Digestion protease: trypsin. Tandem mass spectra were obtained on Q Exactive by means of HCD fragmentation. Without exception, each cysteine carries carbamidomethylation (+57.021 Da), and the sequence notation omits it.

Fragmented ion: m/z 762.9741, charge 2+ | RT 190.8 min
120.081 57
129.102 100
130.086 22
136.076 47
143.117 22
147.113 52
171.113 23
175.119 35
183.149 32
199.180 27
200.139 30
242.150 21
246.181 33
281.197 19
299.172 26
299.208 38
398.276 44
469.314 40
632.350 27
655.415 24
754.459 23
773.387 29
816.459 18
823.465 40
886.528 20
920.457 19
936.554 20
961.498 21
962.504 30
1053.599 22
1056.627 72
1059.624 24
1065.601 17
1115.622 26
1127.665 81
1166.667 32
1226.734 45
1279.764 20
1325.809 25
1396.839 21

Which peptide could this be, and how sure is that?
KAVVAGLDELGLLVK [high]

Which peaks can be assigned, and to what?
y1 (147.11), y2 (246.18), y8 (886.53), y10 (1056.63), y11 (1127.67), y12 (1226.73), y13 (1325.81), y14 (1396.84), b2 (200.14), b3 (299.21), b4 (398.28), b5 (469.31), b11 (1053.60), b12 (1166.67), b13 (1279.76), y1-H2O (129.10), y1-NH3 (130.09), b3-H2O (281.20), internal AV-CO (143.12), internal AV (171.11), internal AGL (242.15)

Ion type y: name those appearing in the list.
y1, y2, y8, y10, y11, y12, y13 and y14.

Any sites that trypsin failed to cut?
1, C-terminal to K1.